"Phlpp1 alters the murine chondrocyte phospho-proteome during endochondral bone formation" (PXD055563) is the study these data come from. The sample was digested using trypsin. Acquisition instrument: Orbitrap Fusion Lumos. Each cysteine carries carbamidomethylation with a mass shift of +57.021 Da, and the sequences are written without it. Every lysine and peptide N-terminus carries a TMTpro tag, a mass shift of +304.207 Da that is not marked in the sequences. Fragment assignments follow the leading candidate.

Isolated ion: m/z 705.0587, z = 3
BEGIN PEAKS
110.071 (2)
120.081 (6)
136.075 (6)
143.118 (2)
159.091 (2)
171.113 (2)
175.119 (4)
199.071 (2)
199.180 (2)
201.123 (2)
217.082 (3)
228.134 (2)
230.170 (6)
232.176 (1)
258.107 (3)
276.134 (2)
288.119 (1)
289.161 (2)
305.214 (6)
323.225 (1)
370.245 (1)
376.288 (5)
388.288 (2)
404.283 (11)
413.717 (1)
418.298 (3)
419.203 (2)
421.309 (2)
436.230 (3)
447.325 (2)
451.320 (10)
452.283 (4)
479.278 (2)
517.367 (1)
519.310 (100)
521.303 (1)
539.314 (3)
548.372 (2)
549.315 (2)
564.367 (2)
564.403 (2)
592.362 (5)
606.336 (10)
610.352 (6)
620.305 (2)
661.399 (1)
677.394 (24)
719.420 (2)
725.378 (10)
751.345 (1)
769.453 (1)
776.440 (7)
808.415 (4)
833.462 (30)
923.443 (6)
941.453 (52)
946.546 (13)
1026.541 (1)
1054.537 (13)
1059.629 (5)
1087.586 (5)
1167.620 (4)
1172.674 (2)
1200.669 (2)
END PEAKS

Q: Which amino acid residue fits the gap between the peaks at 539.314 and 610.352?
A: The spacing comes out at 71.038. That corresponds to alanine (A), residue mass 71.037.

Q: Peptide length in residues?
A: Residues: 18.

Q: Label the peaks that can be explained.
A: 175.119 = y1; 289.161 = y3; 436.230 = y4; 549.315 = y5; 606.336 = y6; 719.420 = y7; 776.440 = y8; 833.462 = y9; 946.546 = y10; 1059.629 = y11; 452.283 = b1; 539.314 = b2; 610.352 = b3; 725.378 = b4; 941.453 = b6; 1054.537 = b7; 1167.620 = b8; 419.203 = y4-NH3; 521.303 = b2-H2O; 808.415 = b5-H2O; 923.443 = b6-H2O; 1026.541 = a7; 143.118 = internal LG-CO; 171.113 = internal LG; 199.071 = internal DT-H2O; 217.082 = internal DT; 228.134 = internal LGG; 288.119 = internal ADT; 120.081 = imm(F); 305.214 = intact tag

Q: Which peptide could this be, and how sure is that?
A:
  FSADTDILLGGLGLFGGR (confident)